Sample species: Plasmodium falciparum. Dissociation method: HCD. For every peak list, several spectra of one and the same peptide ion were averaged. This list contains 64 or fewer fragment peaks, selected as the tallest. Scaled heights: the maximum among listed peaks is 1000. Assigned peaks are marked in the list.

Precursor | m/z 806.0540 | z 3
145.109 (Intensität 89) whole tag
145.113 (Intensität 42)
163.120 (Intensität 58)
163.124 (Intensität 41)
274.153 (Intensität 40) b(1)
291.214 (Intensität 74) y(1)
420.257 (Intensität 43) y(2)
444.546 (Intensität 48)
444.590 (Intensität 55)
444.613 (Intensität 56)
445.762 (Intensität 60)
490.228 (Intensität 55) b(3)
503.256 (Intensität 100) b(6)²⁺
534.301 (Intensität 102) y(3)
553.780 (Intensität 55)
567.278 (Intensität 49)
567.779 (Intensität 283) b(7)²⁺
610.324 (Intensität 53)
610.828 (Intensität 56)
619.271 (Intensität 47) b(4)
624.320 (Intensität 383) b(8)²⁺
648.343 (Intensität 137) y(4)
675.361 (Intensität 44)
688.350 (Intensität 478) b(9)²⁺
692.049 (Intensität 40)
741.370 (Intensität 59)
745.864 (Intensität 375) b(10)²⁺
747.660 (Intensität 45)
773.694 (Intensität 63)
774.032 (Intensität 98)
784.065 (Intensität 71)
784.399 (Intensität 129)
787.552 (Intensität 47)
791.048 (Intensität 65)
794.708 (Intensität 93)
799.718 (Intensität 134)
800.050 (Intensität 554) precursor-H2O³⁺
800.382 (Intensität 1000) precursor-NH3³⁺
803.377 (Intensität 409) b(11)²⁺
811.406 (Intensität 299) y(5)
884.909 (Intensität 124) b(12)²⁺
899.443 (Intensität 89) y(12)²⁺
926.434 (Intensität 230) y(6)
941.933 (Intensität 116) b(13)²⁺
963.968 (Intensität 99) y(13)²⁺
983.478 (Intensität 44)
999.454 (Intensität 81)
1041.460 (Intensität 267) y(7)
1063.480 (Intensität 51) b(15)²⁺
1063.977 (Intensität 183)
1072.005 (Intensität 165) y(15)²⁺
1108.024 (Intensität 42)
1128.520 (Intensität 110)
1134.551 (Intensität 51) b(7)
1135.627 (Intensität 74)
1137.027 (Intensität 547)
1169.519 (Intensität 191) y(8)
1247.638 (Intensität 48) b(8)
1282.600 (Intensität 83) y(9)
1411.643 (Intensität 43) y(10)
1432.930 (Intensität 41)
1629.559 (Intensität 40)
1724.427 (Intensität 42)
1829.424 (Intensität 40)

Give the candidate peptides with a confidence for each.
[iTRAQ4plex]-ESEEK[iTRAQ4plex]NELQDDYNNEK[iTRAQ4plex] (99%)

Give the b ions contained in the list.
b1, b3, b4, b6, b7, b8, b9, b10, b11, b12, b13 and b15.

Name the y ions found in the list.
y1, y2, y3, y4, y5, y6, y7, y8, y9, y10, y12, y13 and y15.